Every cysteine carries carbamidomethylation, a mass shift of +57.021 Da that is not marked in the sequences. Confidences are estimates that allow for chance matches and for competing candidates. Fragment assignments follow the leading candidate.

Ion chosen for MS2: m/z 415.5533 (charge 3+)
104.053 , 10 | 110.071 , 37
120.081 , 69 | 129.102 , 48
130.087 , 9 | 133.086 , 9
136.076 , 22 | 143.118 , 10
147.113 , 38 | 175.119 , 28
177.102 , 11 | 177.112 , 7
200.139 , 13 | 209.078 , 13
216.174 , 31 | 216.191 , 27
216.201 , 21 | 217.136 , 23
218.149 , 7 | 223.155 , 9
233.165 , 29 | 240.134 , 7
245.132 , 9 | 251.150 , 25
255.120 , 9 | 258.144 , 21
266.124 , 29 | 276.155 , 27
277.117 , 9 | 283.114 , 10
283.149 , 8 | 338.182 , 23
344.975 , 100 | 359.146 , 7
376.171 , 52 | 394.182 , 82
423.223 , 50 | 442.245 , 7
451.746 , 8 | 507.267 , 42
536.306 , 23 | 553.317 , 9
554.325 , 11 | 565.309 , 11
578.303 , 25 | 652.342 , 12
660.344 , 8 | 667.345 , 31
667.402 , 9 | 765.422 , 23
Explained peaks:
147.113 → y(1) +K
276.155 → y(2) +E
423.223 → y(3) +F
536.306 → y(4) +I
667.345 → y(5) +M
266.124 → b(2) +HQ
394.182 → b(3) +Q
507.267 → b(4) +L
578.303 → b(5) +A
129.102 → y(1)-H2O
130.087 → y(1)-NH3
258.144 → y(2)-H2O
376.171 → b(3)-H2O
245.132 → b(4)-H2O^2
277.117 → FE internal
104.053 → immonium M
110.071 → immonium H
120.081 → immonium F
Matches: {"HQQLAMIFEK": "99%"}
Molecular formula: C56H89N15O15S
Monoisotopic mass: 1243.6383 Da
Error: -0.2 ppm
Share of listed intensity explained: 53%
Backbone bonds with an ion: 8 of 9
Source protein: Ornithine carbamoyltransferase (argF, B9L8K2)
Residues: 40-49

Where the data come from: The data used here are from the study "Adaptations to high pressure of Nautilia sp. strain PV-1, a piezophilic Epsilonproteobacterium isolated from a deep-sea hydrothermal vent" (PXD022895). The analysed material came from Nautilia sp. PV-1. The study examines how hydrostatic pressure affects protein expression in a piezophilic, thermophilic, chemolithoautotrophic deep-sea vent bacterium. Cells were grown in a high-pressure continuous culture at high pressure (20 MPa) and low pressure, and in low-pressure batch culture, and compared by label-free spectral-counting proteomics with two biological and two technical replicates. The sample: strain: PV-1; material: cells; genome: NZ_CP026530. The peptides result from digestion with trypsin. MS/MS acquired on Q Exactive HF.